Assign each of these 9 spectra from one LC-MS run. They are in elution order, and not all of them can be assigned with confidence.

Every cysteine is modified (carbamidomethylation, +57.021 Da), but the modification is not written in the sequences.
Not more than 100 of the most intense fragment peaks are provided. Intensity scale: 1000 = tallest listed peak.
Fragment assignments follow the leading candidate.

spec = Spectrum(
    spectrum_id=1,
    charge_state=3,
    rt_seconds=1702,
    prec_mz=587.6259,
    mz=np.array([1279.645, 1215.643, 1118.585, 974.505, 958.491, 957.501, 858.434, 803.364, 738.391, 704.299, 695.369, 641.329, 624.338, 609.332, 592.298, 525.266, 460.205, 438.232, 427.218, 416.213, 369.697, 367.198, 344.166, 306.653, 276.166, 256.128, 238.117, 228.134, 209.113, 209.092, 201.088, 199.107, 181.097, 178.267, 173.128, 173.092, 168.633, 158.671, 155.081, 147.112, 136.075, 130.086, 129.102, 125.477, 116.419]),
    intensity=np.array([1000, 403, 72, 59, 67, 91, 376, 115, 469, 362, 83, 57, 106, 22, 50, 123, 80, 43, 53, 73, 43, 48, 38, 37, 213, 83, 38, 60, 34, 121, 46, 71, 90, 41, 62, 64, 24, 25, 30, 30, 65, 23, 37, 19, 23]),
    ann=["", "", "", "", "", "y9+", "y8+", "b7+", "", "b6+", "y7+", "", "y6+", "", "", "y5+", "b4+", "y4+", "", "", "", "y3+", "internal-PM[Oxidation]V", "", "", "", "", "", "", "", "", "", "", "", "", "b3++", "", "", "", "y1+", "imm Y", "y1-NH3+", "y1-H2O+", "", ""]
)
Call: SEKDPM[Oxidation]VVYAVSAGYK as its M+1 isotope
How sure: high, 98%
Other possibilities: none
Residues the ladder does not order: S1-K3, P5-M6, G14-Y15

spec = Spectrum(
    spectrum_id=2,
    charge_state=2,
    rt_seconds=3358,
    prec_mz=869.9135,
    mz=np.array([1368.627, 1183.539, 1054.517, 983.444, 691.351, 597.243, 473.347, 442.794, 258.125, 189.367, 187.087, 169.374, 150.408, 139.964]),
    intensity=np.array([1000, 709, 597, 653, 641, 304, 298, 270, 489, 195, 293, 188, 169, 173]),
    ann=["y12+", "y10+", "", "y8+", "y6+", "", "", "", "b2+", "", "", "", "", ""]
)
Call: AWLGQEAYEPQYGAR
How sure: fairly high, 90%
Other possibilities: none
Residues the ladder does not order: A1-W2, G4-Q5, E6-A7, Y8-E9, P10-R15

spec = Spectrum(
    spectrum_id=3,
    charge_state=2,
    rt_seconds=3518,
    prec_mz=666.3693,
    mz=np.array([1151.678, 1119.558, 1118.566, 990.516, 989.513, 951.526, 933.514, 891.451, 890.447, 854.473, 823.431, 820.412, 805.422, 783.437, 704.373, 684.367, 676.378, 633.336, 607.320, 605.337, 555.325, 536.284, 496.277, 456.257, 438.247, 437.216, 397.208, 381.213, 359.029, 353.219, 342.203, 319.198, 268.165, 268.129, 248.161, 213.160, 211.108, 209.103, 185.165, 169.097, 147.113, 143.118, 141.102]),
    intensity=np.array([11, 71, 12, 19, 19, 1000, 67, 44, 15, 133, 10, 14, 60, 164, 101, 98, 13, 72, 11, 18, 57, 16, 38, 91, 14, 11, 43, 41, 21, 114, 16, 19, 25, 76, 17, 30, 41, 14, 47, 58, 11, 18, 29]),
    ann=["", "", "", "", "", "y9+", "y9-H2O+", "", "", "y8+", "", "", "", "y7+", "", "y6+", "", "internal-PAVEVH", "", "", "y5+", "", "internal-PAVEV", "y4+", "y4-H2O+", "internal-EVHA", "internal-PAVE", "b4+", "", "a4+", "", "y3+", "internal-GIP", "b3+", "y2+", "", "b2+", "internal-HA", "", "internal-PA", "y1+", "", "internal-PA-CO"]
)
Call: IN[Ammonia-loss]GIPAVEVHATK
How sure: medium, 75%
Other possibilities: something unlisted [very low, 25%]

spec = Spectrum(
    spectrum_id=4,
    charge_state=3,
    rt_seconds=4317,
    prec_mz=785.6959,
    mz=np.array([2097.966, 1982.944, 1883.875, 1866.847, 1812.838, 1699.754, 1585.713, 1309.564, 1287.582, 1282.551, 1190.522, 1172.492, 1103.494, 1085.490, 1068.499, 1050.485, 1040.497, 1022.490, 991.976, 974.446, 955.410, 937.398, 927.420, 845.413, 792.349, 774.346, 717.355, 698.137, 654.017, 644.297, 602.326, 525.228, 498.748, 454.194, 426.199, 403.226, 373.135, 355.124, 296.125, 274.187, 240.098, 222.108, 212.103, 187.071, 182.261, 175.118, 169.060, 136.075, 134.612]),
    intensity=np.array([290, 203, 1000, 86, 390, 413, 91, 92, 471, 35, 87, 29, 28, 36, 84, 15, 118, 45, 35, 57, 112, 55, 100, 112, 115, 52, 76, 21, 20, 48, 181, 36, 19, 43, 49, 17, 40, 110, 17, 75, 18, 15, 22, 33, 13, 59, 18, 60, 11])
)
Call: none found

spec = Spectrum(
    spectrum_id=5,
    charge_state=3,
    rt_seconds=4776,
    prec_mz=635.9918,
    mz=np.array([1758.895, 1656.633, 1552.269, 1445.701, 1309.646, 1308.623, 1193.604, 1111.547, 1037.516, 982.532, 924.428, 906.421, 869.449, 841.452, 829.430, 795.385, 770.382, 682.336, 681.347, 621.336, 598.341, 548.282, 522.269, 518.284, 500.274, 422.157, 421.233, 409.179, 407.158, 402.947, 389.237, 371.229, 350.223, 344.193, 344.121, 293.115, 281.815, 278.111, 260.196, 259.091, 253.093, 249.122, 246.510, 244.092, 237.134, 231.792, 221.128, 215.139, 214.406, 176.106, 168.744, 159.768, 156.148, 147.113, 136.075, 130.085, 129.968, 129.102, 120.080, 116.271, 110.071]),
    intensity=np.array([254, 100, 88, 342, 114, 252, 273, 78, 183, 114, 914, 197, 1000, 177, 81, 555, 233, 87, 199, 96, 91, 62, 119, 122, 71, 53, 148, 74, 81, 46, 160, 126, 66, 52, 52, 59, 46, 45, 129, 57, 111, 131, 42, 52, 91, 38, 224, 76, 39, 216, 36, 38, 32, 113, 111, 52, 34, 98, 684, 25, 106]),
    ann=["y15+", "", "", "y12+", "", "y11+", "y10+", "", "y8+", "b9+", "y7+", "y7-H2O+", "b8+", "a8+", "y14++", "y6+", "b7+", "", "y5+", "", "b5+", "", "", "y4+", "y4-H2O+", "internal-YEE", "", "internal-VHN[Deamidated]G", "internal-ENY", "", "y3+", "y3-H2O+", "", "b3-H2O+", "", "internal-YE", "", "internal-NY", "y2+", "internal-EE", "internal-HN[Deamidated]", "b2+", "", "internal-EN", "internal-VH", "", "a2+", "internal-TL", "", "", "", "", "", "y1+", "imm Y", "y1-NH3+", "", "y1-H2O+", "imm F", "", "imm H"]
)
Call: FTLVHN[Deamidated]GVIENYEELK
How sure: high, 99%
Other possibilities: none
Residues the ladder does not order: L3-V4

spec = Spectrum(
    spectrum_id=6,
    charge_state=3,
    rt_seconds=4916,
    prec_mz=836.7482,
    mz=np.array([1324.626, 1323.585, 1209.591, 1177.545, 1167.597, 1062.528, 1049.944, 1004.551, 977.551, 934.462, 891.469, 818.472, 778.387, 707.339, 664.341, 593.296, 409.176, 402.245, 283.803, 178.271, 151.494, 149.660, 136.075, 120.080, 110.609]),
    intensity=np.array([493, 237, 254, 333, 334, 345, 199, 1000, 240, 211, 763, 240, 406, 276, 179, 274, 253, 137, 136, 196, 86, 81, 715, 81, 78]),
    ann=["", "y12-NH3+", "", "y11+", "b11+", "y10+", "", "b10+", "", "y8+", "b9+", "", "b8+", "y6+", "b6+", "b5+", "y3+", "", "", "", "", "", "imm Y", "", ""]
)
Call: EIVHNAGGLLYYDGANLNAIM[Oxidation]DK as its M+1 isotope
How sure: high, 99%
Other possibilities: none
Residues the ladder does not order: E1-N5, G14-A15, N16-L17, N18-I20, M21-K23

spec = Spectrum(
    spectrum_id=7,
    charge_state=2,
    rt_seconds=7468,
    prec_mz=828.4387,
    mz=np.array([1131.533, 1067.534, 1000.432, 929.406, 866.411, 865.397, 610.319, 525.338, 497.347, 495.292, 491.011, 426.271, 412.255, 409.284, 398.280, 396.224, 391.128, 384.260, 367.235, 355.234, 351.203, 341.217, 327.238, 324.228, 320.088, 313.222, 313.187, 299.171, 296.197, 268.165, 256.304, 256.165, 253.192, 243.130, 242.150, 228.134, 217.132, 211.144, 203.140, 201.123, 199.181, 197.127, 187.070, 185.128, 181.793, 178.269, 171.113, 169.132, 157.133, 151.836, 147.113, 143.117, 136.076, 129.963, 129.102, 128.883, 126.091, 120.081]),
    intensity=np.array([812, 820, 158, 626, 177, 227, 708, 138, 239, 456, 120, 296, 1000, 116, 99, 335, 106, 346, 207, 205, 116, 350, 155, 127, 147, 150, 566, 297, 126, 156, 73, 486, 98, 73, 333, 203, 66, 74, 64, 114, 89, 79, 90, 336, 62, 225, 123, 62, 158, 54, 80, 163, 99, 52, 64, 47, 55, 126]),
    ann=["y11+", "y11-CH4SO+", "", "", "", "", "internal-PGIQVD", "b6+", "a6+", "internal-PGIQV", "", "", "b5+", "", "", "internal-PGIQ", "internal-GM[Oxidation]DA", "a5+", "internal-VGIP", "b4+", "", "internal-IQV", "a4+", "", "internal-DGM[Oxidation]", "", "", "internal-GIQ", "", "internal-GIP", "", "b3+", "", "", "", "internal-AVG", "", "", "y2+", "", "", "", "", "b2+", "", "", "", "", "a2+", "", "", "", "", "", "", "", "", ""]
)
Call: AIAVGIPGIQVDGM[Oxidation]DAL
How sure: medium, 70%
Other possibilities: AIAVGIP[Oxidation]GIQVDGMDAL [very low, 5%]; something unlisted [very low, 25%]
Localization is not certain.

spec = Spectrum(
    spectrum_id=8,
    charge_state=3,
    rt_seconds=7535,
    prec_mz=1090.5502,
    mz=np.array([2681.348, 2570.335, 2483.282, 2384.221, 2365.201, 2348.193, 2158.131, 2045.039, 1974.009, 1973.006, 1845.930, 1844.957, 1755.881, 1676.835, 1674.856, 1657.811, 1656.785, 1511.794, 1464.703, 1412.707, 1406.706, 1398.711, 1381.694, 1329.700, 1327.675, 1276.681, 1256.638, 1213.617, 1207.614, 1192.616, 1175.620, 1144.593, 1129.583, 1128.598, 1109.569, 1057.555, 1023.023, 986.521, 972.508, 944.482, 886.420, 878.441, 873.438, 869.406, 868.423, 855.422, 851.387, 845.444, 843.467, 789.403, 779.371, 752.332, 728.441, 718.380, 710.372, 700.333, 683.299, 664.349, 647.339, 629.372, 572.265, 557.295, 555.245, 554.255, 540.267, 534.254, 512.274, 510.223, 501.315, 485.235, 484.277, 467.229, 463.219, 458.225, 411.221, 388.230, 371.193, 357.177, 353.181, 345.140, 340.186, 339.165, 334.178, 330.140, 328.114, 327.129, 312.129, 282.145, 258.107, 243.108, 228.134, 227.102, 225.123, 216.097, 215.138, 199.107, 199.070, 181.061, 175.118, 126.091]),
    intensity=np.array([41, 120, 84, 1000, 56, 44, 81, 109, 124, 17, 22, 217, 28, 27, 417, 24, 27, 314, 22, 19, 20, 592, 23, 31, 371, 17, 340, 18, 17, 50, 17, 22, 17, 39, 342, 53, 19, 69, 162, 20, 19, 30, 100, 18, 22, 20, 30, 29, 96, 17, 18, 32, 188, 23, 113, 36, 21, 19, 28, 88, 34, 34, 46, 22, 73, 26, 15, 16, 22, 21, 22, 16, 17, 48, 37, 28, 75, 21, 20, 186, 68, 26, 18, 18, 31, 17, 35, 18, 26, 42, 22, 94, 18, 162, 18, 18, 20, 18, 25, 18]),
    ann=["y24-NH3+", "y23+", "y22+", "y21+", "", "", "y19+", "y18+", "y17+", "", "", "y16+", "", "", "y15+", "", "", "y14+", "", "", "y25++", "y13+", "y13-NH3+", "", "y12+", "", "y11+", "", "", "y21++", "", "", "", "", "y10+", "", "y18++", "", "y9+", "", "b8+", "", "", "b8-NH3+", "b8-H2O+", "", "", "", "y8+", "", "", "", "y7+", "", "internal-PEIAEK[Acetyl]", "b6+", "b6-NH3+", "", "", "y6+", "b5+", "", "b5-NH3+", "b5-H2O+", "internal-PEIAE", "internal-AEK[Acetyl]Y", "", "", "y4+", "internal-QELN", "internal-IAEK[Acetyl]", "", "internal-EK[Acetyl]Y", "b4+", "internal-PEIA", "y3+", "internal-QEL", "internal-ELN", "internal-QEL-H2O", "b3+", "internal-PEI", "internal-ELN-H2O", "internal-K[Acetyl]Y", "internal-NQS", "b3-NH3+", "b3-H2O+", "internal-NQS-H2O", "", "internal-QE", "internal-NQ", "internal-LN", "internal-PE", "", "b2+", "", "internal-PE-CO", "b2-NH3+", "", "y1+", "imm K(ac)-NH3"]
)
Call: SQELNQSVPEIAEK[Acetyl]YIAAFHEDVGALNVR
How sure: fairly high, 90%
Other possibilities: none
Residues the ladder does not order: S1-Q2, P9-E10, G24-A25, N27-V28

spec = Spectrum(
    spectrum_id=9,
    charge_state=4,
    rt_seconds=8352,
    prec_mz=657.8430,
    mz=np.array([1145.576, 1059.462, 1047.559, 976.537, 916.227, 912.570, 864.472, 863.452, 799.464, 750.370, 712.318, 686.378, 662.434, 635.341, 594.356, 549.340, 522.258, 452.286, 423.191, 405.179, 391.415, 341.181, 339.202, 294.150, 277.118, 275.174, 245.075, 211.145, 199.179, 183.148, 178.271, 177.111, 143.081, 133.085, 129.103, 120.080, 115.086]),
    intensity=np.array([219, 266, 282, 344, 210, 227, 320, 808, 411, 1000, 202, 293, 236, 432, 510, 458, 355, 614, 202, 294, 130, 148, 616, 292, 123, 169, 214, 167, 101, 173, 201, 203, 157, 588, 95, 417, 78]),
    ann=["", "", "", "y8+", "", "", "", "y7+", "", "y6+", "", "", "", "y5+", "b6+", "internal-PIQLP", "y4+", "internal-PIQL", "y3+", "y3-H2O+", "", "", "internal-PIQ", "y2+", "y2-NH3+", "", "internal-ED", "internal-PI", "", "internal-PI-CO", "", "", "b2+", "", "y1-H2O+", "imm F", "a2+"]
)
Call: AAPIQLPIGAEDEFEAIIDLVEM[Oxidation]K
How sure: fairly high, 90%
Other possibilities: none
Residues the ladder does not order: P3-L6, P7-A16, M23-K24

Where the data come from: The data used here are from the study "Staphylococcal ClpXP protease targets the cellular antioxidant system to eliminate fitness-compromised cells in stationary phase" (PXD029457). The biological material was derived from Staphylococcus aureus. The study asks how Staphylococcus aureus maintains population fitness in stationary phase after growth with excess glucose, proposing that acetate-induced protein damage triggers ClpXP-dependent cell death by degrading antioxidant capacity. Proteomes of a clpP mutant and wild type were compared in stationary phase, with three biological replicates per group. The peptides result from digestion with trypsin. Tandem mass spectra were obtained on Orbitrap Fusion Lumos.